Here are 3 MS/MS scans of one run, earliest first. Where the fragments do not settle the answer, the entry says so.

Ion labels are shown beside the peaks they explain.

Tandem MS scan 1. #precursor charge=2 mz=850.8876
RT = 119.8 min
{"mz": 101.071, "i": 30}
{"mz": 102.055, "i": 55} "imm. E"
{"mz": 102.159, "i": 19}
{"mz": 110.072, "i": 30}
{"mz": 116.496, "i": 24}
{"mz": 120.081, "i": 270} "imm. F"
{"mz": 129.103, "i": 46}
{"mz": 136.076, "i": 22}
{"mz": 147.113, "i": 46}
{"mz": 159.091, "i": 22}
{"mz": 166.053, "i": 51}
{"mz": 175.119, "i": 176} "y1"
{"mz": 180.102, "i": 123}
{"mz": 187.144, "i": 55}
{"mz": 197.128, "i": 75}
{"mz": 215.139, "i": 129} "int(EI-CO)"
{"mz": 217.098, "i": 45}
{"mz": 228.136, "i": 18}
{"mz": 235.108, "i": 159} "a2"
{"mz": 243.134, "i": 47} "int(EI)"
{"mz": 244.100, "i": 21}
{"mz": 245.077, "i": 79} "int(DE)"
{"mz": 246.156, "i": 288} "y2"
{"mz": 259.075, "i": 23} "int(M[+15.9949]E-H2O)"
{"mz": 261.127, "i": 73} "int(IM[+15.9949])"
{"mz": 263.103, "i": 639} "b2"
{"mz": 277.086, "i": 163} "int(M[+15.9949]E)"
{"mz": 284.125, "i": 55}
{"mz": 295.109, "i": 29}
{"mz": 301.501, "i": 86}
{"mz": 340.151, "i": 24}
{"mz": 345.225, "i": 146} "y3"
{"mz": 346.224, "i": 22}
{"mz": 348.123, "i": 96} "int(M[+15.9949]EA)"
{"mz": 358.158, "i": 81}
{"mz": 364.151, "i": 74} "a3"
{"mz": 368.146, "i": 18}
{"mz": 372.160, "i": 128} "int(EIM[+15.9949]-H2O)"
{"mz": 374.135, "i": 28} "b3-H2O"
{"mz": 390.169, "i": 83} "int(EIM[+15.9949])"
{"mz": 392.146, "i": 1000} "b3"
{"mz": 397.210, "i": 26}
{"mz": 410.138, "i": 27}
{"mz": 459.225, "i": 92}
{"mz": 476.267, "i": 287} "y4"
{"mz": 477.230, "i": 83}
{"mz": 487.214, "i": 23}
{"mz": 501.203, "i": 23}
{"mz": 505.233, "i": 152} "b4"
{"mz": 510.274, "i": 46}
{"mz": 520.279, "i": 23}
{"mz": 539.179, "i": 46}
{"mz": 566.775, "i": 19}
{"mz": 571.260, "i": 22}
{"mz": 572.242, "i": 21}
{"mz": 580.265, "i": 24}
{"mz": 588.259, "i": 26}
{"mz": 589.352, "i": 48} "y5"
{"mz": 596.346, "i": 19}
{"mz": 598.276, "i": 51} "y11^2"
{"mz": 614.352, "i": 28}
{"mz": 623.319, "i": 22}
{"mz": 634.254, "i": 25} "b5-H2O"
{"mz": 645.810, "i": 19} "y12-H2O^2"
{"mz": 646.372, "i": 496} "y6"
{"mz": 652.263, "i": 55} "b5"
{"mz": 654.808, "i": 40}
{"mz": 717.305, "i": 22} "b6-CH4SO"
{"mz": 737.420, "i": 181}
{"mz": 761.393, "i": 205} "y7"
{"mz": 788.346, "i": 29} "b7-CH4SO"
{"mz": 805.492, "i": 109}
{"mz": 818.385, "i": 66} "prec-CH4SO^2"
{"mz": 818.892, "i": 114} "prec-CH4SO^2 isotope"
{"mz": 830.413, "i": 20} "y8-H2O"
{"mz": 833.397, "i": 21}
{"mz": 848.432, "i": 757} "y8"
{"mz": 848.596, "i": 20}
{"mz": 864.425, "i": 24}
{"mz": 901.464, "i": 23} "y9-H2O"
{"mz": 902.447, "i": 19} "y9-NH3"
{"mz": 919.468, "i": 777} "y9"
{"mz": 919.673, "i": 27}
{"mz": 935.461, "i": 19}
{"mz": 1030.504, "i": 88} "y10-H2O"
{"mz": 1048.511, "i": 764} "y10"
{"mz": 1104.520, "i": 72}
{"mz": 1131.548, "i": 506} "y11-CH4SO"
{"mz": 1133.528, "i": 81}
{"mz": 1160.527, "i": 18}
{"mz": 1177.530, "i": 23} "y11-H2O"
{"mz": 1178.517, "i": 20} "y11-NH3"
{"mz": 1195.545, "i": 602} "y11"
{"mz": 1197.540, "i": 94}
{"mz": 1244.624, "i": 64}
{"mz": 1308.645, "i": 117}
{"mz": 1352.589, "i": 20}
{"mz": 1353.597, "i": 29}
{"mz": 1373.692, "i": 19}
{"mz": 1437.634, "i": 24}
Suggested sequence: FDEIM[+15.9949]EASDGIMVAR selected as M+1
Estimated probability: 0.99
Modified residues: oxidation on M5; Calculated monoisotopic mass: 1698.7593 Da; Stretches of unproven order: F1-D2

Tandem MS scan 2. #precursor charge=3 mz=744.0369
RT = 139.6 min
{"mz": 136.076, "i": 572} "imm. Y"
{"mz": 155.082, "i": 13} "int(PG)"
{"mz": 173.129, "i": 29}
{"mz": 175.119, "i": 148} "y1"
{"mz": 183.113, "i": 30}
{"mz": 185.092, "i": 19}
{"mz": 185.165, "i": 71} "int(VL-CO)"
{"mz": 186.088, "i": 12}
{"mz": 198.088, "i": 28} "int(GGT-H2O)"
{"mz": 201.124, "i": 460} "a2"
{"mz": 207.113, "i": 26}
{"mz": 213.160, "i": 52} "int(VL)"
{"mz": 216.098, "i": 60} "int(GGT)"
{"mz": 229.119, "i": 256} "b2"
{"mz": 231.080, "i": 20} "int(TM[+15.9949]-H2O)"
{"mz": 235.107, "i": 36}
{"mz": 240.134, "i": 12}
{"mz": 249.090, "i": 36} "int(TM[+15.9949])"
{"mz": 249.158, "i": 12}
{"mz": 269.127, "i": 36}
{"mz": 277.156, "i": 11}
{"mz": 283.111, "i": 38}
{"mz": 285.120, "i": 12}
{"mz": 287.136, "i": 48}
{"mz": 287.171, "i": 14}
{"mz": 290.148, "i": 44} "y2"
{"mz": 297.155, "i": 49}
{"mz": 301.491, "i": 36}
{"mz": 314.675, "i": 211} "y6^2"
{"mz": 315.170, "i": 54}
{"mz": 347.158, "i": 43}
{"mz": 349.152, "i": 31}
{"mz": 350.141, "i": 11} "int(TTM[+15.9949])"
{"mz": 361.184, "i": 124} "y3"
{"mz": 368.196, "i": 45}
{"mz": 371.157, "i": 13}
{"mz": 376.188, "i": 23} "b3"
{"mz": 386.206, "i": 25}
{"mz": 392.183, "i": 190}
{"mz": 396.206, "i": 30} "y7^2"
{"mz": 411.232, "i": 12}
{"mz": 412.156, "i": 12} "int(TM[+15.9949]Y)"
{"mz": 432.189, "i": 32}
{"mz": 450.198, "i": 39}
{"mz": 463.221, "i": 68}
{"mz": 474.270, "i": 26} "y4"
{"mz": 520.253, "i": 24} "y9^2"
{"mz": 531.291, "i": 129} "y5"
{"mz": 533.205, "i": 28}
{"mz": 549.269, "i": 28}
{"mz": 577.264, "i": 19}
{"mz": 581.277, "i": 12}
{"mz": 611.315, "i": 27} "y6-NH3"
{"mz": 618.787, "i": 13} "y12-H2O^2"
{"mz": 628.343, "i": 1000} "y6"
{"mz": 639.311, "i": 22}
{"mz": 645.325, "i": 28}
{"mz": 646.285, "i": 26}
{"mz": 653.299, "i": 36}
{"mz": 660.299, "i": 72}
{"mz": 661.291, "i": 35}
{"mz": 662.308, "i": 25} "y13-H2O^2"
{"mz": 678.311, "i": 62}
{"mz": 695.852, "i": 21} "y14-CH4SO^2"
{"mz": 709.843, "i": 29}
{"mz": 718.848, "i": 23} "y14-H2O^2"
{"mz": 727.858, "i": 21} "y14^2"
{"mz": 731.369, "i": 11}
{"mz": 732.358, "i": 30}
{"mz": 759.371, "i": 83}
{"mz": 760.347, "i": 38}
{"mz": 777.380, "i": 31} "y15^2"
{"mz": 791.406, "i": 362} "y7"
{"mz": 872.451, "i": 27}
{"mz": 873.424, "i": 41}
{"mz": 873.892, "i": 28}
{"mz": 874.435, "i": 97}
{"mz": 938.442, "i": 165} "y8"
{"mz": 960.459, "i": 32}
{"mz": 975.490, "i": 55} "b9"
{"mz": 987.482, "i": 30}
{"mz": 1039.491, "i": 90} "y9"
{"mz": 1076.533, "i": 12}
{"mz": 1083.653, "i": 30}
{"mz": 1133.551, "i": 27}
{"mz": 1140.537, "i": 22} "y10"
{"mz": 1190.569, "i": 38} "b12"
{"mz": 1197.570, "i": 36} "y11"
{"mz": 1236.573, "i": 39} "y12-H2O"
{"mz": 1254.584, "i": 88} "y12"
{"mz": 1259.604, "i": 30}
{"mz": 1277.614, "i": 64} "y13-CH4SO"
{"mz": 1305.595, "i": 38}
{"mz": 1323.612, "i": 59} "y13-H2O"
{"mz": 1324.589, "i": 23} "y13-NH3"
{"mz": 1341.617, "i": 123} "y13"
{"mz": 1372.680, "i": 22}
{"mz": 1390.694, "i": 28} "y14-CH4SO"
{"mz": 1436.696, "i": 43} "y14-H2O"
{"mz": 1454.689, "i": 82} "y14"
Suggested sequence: DLFAN[+0.9840]NVLSGGTTM[+15.9949]YPGIADR selected as M+1
Estimated probability: 0.35
Other possibilities: DLFANN[+0.9840]VLSGGTTM[+15.9949]YPGIADR selected as M+1 (prob. 0.35); DLFANNVLSGGTTM[+15.9949]YPGIADR selected as M+2 (prob. 0.20)

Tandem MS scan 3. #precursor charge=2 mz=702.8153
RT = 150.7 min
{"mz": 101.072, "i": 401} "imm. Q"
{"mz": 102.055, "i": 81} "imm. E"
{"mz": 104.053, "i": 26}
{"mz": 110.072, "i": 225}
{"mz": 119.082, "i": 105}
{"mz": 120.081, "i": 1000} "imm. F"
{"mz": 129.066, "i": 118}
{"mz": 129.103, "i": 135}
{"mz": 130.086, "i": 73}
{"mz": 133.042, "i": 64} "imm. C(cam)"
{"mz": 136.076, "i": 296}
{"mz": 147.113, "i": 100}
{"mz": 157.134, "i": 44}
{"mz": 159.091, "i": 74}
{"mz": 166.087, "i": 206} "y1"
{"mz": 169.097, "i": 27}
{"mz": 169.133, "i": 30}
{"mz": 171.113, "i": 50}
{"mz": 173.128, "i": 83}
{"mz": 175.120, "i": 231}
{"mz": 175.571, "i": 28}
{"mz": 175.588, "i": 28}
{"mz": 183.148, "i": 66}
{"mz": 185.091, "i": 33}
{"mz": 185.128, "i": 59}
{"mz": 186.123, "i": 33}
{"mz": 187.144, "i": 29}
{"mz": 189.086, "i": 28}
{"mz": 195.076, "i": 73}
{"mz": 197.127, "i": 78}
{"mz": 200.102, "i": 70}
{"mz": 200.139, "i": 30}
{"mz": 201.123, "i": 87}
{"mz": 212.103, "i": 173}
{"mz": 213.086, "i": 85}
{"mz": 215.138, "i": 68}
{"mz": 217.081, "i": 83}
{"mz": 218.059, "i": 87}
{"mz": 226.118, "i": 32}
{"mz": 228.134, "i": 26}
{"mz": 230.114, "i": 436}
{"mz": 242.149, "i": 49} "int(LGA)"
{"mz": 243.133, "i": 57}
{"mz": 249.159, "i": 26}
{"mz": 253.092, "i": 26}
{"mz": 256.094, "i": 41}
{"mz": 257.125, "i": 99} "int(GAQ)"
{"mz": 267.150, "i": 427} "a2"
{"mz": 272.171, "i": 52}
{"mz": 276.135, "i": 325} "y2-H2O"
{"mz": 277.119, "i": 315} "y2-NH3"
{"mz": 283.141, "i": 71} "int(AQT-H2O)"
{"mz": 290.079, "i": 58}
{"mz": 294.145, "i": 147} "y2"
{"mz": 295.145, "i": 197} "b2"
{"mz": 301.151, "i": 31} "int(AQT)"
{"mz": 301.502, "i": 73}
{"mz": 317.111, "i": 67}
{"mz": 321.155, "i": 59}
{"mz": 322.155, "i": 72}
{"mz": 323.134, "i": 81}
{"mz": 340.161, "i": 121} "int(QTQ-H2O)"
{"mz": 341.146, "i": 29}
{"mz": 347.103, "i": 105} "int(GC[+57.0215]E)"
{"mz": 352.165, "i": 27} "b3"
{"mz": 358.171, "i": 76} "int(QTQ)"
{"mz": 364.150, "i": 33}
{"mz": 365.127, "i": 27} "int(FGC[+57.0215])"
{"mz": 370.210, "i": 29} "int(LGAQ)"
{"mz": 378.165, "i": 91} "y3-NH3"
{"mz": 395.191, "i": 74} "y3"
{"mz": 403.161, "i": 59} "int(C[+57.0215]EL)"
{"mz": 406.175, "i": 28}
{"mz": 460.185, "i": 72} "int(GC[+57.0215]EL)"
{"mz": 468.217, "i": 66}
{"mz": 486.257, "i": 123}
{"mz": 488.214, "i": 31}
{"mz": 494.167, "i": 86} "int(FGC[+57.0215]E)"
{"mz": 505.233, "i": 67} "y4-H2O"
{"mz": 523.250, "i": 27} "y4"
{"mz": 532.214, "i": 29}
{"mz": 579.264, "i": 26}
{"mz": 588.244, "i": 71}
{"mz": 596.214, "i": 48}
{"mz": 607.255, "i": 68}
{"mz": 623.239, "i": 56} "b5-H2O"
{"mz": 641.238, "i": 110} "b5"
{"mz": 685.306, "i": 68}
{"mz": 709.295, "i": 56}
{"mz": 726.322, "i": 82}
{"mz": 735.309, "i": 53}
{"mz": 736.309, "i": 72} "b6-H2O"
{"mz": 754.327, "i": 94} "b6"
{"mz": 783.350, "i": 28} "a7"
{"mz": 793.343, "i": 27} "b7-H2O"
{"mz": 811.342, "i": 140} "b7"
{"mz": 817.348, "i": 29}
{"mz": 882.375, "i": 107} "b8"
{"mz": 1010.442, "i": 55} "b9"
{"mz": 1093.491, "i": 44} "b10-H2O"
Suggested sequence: FFGC[+57.0215]ELGAQTQF
Estimated probability: 0.99
Modified residues: carbamidomethylation on C4; Calculated monoisotopic mass: 1403.6180 Da; Precursor error: -1.4 ppm; Stretches of unproven order: C4-E5

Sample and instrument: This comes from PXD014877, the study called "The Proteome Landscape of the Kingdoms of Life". Sample conditions: organism: Gallus gallus; fraction: high-pH fraction 7. Enzymatic digestion was performed using trypsin. These are HCD spectra acquired on Q Exactive.